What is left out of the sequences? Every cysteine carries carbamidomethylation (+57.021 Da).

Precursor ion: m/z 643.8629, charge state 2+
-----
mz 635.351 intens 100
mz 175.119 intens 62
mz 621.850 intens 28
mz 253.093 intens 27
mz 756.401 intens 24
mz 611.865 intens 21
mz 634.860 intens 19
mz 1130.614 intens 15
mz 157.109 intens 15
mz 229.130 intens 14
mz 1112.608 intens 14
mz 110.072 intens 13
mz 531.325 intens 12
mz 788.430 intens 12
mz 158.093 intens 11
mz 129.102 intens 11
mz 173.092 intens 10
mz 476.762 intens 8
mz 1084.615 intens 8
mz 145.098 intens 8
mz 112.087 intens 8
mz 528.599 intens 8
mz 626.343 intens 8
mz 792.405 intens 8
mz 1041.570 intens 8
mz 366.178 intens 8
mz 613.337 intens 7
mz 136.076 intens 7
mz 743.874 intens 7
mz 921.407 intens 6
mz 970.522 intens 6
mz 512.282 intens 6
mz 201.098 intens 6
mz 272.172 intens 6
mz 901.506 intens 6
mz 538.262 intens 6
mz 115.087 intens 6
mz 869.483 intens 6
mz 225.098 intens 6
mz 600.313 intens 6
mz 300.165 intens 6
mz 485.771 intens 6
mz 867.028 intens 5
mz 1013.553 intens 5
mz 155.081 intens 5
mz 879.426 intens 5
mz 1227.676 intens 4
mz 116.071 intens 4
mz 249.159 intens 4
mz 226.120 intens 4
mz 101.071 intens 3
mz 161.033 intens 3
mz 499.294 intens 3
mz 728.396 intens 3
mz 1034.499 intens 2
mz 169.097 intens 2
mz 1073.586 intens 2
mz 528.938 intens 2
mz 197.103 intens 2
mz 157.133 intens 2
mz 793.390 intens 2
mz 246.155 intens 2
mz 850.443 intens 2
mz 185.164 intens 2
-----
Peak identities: 175.12 [y1 +R] | 246.16 [y2 +A] | 531.33 [y5 +LTA] | 788.43 [y8 +GAE] | 901.51 [y9 +L] | 1073.59 [y11 +TA] | 1130.61 [y12 +G] | 499.29 [b5] | 756.40 [b8 +GAE] | 869.48 [b9 +L] | 970.52 [b10 +T] | 485.77 [b10++] | 1041.57 [b11 +A] | 1112.61 [b12 +A] | 157.11 [y1-H2O] | 158.09 [y1-NH3] | 229.13 [y2-NH3] | 300.17 [y3-NH3] | 197.10 [b2-NH3] | 476.76 [b10-H2O++] | 512.28 [b11-H2O++] | 1084.62 [a12] | 634.86 [precursor-H2O++] | 635.35 [precursor-NH3++] | 145.10 [int(TA-CO)] | 155.08 [int(TA-H2O)] | 173.09 [int(TA)] | 112.09 [immonium R-NH3]
Ranking:
#1 RGTALGAELTAAR, 99%
Modified residues: none
Formula: C53H95N19O18
Calculated mass: 1285.7102 Da
Explained intensity: 61%
Source protein: NADH-quinone oxidoreductase (nuoG, Q0RRW2)
Position in protein: 830-842
Protein's organism: Frankia alni
Precursor neutral mass: 1285.711 Da
Order taken from the database: T3-A4, G6-E8

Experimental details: Species of origin: Frankia alni ACN14a. Conditions of this sample: strain: ACN14a. The peptides come from proteins digested with trypsin. The experiment used Q Exactive as its mass spectrometer.